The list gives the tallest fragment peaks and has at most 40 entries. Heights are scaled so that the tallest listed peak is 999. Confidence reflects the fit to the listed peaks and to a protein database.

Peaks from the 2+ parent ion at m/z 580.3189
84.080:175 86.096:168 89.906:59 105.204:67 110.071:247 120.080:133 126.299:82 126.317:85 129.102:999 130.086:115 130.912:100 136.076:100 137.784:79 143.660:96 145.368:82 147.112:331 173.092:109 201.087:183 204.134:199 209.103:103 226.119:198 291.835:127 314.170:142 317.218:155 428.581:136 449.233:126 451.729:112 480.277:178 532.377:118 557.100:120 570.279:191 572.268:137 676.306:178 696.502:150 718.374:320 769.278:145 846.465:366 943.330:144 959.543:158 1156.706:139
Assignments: {"y1 +K": 147.11, "y2 +G": 204.13, "y3 +L": 317.22, "y7": 718.37, "y8 +K": 846.47, "y9 +I": 959.54, "y9++": 480.28, "b2 +AE": 201.09, "b3 +I": 314.17, "y1-H2O": 129.10, "y1-NH3": 130.09, "a2": 173.09, "immonium K-NH3": 84.08, "immonium L/I": 86.10}
Candidate: AEIKNGTELGK [0.99]
Mods: none | Elemental formula: C49H86N14O18 | Error: -1.0 ppm | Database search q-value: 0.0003 | Organism: Prevotella intermedia

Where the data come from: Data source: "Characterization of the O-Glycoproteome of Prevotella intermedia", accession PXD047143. The sample under study is from Prevotella intermedia ATCC 25611 = DSM 20706. The sample: strain: ATCC 25611. The protease here was trypsin. Which instrument? Orbitrap Fusion Lumos.